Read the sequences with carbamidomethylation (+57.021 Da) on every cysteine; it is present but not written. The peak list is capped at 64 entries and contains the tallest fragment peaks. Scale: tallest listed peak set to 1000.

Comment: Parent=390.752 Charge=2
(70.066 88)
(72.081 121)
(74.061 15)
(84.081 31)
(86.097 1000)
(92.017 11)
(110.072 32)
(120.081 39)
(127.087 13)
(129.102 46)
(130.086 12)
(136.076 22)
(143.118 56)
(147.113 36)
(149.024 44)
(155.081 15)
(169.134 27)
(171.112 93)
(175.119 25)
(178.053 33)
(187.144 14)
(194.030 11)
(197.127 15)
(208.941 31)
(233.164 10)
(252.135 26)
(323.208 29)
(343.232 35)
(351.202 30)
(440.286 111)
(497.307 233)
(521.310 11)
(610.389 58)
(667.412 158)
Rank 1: LGIGPPVK
Match confidence: confident
Modifications: none
Molecular formula: C37H65N9O9
Calculated monoisotopic mass: 779.4905 Da
Share of listed intensity explained: 88%
Backbone bonds with an ion: 6 of 7
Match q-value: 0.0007
From protein: Threonine--tRNA ligase (thrS, A0A9R0UAJ9)
Residues: 84-91
Species: Amycolatopsis mediterranei
Observed mass: 779.489 Da
Stretches of unproven order: P6-V7
Assignments:
(70.066 88) imm P
(72.081 121) imm V
(74.061 15) unassigned
(84.081 31) imm K-NH3
(86.097 1000) imm L/I
(92.017 11) unassigned
(110.072 32) unassigned
(120.081 39) unassigned
(127.087 13) int. GP-CO
(129.102 46) y1-H2O
(130.086 12) y1-NH3
(136.076 22) unassigned
(143.118 56) a2
(147.113 36) y1
(149.024 44) unassigned
(155.081 15) int. GP
(169.134 27) int. PV-CO
(171.112 93) b2
(175.119 25) unassigned
(178.053 33) unassigned
(187.144 14) unassigned
(194.030 11) unassigned
(197.127 15) int. PV
(208.941 31) unassigned
(233.164 10) unassigned
(252.135 26) int. GPP
(323.208 29) b4-H2O
(343.232 35) y3
(351.202 30) int. GPPV
(440.286 111) y4
(497.307 233) y5
(521.310 11) unassigned
(610.389 58) y6
(667.412 158) y7

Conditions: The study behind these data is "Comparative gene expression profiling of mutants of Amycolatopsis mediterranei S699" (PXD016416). Source organism: Amycolatopsis mediterranei S699. Digestion protease: trypsin. Which instrument? Q Exactive.